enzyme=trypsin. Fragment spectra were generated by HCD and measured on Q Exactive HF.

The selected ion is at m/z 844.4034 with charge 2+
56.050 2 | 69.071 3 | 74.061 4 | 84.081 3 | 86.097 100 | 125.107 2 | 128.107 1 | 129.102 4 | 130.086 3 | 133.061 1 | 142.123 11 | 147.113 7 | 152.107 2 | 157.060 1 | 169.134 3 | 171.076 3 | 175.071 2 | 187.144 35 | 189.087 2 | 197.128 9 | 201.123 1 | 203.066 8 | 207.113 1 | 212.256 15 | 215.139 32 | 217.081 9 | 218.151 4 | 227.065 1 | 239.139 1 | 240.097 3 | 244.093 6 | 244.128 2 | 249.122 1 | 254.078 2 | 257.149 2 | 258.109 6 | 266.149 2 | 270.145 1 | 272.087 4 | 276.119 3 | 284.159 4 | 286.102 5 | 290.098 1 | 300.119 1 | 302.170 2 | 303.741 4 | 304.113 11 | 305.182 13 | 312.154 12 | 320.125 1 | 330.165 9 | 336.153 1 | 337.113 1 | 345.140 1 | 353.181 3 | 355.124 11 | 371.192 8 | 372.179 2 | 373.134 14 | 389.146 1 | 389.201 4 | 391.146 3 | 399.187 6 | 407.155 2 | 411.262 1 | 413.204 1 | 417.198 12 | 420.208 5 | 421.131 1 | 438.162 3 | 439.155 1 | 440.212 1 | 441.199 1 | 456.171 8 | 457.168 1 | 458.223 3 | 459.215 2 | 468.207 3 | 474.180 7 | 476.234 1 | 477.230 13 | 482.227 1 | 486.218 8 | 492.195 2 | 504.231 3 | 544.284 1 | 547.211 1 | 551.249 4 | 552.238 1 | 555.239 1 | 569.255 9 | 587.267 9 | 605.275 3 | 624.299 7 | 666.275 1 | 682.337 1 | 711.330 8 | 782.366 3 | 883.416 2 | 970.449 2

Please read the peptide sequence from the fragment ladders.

A precursor at m/z 844.4034 with charge 2+ means a neutral mass of 1686.792 Da.

Here is the y series, read from the C-terminus and starting from water plus a proton (19.018):
y1 147.113: +128.095 = K
y2 218.151: +71.038 = A
y3 305.182: +87.031 = S
y4 420.208: +115.026 = D
y5 477.230: +57.022 = G
y6 624.299: +147.069 = F
y7 711.330: +87.031 = S
y8 782.366: +71.036 = A
y9 883.416: +101.050 = T
y10 970.449: +87.033 = S
From the last y ion up to MH+: 717.35 = residues not identified by this step

b ions read from the N-terminal end; the starting point is a proton (1.007):
b2 215.139: +214.132 = a gap consistent with L/I + T
b3 330.165: +115.026 = D
b4 417.198: +87.033 = S
b5 504.231: +87.033 = S
b6 605.275: +101.044 = T

The complement of y 970.449 lies 113.08 from b 605.275: L/I

Combined: [gap 214.132]DSSTLSTASFGDSAK. These steps give only the mass of each gap. L is written for L/I.

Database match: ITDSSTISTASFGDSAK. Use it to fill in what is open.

214.132 = IT (calculated 214.132)
Calculated mass 1686.795 Da; observed 1686.792 Da.

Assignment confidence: almost certain
Peaks accounted for: immonium T = 74.061, immonium K-NH3 = 84.081, immonium L/I = 86.097, y1-H2O = 129.102, y1-NH3 = 130.086, y1 = 147.113, internal SS-H2O = 157.060, internal ST-H2O = 171.076, internal SS = 175.071, a2 = 187.144, internal ST = 189.087, b2-H2O = 197.128, y2-NH3 = 201.123, internal DS = 203.066, b2 = 215.139, internal TD = 217.081, y2 = 218.151, internal SST-H2O = 258.109, internal DSS-H2O = 272.087, internal SST = 276.119, internal TDS-H2O = 286.102, internal DSS = 290.098, a3 = 302.170, internal TDS = 304.113, y3 = 305.182, b3-H2O = 312.154, internal FGD = 320.125, b3 = 330.165, a4 = 389.201, internal TDSS = 391.146, b4-H2O = 399.187, internal SFGD = 407.155, b4 = 417.198, y4 = 420.208, y5-H2O = 459.215, a5 = 476.234, y5 = 477.230, b5-H2O = 486.218, b5 = 504.231, b6-H2O = 587.267, b6 = 605.275, y6 = 624.299, y7 = 711.330, y8 = 782.366, y9 = 883.416, y10 = 970.449